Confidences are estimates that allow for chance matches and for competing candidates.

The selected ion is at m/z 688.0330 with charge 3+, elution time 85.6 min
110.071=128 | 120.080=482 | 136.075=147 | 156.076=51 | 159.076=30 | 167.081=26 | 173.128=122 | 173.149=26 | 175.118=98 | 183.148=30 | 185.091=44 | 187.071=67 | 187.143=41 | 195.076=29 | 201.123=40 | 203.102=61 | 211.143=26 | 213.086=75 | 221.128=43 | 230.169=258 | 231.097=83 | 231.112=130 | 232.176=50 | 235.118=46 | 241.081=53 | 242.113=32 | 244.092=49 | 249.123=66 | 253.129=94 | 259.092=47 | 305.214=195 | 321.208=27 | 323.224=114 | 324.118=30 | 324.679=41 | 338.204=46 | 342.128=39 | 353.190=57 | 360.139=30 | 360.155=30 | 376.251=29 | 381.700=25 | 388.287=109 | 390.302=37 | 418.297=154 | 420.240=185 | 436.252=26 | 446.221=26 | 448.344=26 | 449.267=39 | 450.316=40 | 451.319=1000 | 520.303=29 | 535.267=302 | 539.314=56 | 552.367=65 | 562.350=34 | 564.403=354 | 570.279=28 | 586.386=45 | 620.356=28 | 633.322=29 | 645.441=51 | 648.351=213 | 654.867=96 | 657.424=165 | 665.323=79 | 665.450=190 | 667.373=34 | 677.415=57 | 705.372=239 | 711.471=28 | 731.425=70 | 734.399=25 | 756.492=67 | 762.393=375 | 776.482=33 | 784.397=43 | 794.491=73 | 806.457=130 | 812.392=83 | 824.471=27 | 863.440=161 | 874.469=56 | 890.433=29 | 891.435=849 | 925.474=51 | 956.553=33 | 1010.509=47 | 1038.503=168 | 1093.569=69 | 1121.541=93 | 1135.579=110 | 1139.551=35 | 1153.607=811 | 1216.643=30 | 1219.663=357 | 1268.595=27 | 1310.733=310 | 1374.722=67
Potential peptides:
* (tmtpro)-DDLGGEFTEETIK(tmtpro), 99%
Formula: C78[13C]14H146N16[15N]4O32
Precursor error: +0.4 ppm
Matched intensity: 53%
Backbone bonds with an ion: 12 of 12
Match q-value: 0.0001
Protein match: Collagen alpha-1(V) chain (Col5a1, O88207)
Species: Mus musculus
Neutral mass: 2061.077 Da
Ions assigned:
y1	451.319
y2	564.403
y3	665.450
y4	794.491
b1	420.240
b2	535.267
b3	648.351
b4	705.372
b5	762.393
b6	891.435
b7	1038.503
b8	1139.551
b9	1268.595
y4-H2O	776.482
b8-H2O	1121.541
a3	620.356
a5	734.399
a6	863.440
a7	1010.509
int GE-CO	159.076
int GE	187.071
int TE-CO	203.102
int TE-H2O	213.086
int FT-CO	221.128
int TE	231.097
int FT-H2O	231.112
int EE-H2O	241.081
int GGE	244.092
int FT	249.123
int EE	259.092
int TEE-H2O	342.128
int TEE	360.139
Imm-F	120.080
whole tag	305.214

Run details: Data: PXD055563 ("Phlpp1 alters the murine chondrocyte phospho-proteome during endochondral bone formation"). organism=Mus musculus. Conditions of this sample: material: chondrocytes; extract: total protein (unenriched); fraction: 12. The peptides result from digestion with trypsin. Mass spectrometer: Orbitrap Fusion Lumos.